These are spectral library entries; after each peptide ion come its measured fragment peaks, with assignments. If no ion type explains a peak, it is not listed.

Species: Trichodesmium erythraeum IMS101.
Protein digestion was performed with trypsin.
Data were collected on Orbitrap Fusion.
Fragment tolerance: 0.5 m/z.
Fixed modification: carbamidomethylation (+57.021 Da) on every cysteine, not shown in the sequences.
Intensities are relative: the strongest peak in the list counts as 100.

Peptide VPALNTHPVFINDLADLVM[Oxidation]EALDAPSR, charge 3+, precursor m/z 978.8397
169.11 10 a2
175.06 7 y1
342.18 13 y3-NH3
359.20 33 y3
360.18 7 y3 isotope
430.22 100 y4
431.22 22 y4 isotope
465.27 7 b9++
539.29 13 b10++
545.23 30 y5
546.26 13 y5 isotope
652.33 6 b12++
658.30 26 y6
659.30 11 y6 isotope
705.34 8 a7
710.34 56 b13++
715.34 7 b7-H2O
729.37 41 y7
730.34 17 y7 isotope
733.42 23 b7
734.37 11 b7 isotope
802.38 9 b15++ or a8
830.45 9 b8
831.41 6 b8 isotope
858.41 38 y8
859.91 28 b16++
929.47 12 b9
930.52 8 b9 isotope
987.40 6 y9-H2O
1005.41 35 y9
1006.45 19 y9 isotope
1076.50 13 b10
1077.58 10 b10 isotope
1104.45 17 y10
1105.50 13 y10 isotope
1189.60 7 b11
1332.53 6 y12
1403.58 5 y13
1418.69 9 b13
1419.64 7 b13 isotope
ID confidence: 99%